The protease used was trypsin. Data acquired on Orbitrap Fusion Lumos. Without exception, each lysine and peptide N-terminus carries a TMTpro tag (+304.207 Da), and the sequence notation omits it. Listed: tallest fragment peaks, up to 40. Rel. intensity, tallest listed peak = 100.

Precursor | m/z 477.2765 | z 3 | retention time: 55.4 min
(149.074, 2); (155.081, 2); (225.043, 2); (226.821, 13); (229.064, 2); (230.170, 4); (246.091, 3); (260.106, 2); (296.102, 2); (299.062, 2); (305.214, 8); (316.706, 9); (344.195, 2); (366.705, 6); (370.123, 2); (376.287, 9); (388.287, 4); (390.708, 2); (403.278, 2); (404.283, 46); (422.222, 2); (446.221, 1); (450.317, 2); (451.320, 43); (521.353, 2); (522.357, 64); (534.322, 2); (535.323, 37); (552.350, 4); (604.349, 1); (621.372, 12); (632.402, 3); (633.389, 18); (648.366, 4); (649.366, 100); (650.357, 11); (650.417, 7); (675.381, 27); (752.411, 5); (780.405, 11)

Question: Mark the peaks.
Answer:
451.32 → y(1) +K
522.36 → y(2) +A
650.42 → y(3) +Q
404.28 → b(1) +V
535.32 → b(2) +M
649.37 → b(3) +N
780.41 → b(4) +M
632.40 → y(3)-H2O
633.39 → y(3)-NH3
376.29 → a(1)
621.37 → a(3)
752.41 → a(4)
246.09 → int. MN
260.11 → int. MQ
305.21 → cleaved tag

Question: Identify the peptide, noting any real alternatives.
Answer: VMNMQAK (very high)

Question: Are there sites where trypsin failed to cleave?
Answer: No missed sites.

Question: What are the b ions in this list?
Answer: b1, b2, b3 and b4.

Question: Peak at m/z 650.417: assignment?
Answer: Assignment for m/z 650.417: y(3), i.e. the last 3 residues (QAK), charge 1+.

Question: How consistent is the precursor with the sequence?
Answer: Against the calculated m/z of 477.2766, the error is -0.1 ppm.